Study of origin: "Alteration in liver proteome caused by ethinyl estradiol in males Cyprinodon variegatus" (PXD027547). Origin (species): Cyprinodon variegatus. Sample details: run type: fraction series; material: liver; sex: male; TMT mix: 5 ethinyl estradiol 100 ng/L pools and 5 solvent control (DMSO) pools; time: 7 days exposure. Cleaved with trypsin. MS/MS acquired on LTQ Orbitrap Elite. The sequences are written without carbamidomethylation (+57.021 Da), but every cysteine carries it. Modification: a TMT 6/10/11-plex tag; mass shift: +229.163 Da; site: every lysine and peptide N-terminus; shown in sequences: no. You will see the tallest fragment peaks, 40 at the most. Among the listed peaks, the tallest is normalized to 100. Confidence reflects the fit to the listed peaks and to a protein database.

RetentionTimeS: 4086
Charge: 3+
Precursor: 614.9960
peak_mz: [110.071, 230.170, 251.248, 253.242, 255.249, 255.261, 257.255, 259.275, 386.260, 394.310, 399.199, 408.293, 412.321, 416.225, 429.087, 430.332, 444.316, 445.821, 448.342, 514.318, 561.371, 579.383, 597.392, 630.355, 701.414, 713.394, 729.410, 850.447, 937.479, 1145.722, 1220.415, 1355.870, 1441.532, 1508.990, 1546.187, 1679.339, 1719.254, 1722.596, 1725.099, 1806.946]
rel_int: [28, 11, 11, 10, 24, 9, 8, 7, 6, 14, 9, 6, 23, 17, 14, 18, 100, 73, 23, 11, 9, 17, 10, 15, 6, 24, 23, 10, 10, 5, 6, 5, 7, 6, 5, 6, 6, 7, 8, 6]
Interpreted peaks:
* 416.225 = y4
* 630.355 = y6 +LT
* 386.260 = b2 +VG
* 514.318 = b3 +Q
* 729.410 = b5 +TN
* 399.199 = y4-NH3
* 713.394 = y7-CH4SO
* 850.447 = y8-CH4SO
* 937.479 = y9-CH4SO
* 701.414 = a5
* 110.071 = immonium H
* 230.170 = tag ion
Matches:
- VGQTNISHM[Oxidation]LTPSGR: highly likely, 90%
Formula: C74[13C]4H132N23[15N]O25S
Calculated monoisotopic mass: 1841.9621 Da
Mass error: +2.2 ppm
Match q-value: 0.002
Order not shown by the fragments: V1-G2, T4-N5, I6-M9, L10-T11, P12-R15